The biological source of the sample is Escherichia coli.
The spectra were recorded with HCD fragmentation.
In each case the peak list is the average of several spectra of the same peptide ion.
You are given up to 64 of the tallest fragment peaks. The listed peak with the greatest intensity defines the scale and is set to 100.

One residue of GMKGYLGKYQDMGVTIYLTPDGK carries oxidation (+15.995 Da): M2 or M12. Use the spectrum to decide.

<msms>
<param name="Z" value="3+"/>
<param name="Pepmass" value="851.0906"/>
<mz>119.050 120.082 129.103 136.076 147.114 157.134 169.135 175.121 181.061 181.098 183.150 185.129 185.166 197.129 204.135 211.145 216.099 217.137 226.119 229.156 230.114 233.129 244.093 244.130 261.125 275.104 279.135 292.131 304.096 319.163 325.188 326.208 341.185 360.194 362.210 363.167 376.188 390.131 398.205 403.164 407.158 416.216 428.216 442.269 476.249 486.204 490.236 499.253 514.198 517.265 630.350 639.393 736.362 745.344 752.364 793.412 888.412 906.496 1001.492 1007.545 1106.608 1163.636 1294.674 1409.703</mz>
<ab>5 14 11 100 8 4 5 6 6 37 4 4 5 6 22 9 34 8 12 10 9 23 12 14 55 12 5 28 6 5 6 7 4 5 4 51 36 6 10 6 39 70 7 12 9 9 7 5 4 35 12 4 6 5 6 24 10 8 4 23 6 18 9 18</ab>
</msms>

It is on M2, making the peptide GM(ox)KGYLGKYQDMGVTIYLTPDGK. Compatible with y(12) at 1294.674 and y(13) at 1409.703: M2. Not compatible: M12.

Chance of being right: 0.90
Other candidates: GMKGYLGKYQDM(ox)GVTIYLTPDGK (prob. 0.05)
What each peak is, assuming the first: y(1) at 147.11, y(2) at 204.14, y(3) at 319.16, y(4) at 416.22, y(5) at 517.27, y(6) at 630.35, y(7) at 793.41, y(8) at 906.50, y(9) at 1007.55, y(10) at 1106.61, y(11) at 1163.64, y(12) at 1294.67, y(13) at 1409.70, y(1)-H2O at 129.10, y(4)-H2O at 398.21, y(5)-H2O at 499.25, DMG internal at 304.10, DMGV internal at 403.16, YQD internal at 407.16, imm Y at 136.08